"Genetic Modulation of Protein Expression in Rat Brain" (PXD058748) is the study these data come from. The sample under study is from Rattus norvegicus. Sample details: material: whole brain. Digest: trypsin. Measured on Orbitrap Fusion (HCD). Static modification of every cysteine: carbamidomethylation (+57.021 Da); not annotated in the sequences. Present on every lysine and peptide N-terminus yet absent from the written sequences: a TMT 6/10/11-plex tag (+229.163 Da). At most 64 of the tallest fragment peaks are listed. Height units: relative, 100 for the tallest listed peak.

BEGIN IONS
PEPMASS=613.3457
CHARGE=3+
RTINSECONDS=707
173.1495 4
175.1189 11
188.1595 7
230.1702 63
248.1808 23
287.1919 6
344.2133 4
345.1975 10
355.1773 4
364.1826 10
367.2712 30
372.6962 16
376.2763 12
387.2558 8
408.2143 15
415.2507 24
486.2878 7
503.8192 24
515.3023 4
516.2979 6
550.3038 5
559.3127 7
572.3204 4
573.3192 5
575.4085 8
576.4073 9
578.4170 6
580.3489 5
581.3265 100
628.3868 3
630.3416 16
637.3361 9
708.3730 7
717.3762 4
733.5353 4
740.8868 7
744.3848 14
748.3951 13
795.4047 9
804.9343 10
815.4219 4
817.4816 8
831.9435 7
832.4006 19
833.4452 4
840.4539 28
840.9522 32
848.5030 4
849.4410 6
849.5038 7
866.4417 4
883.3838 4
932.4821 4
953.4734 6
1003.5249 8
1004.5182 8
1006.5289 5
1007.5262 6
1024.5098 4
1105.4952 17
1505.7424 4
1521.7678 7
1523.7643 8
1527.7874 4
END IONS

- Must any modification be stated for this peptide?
  The answer is no.

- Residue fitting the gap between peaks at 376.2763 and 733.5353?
  The difference is 357.2590, which corresponds to lysine (K) with a TMT 6/10/11-plex tag, residue mass 357.2579.

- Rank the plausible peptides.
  {"GGAASGSDSADKK": "secure"}

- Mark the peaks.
  cleaved tag = 230.1702, b1+ = 287.1919, b2+ = 344.2133, y2++ = 367.2712, y1+ = 376.2763, a3+ = 387.2558, b3+ = 415.2507, b4+ = 486.2878, y5++ = 503.8192, b5+ = 573.3192, b6+ = 630.3416, b7+ = 717.3762, y2+ = 733.5353, b8+ = 832.4006, b11+ = 1105.4952

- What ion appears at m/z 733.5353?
  Ion y2+ is the peak at m/z 733.5353: the last 2 residues (KK), charge 1+.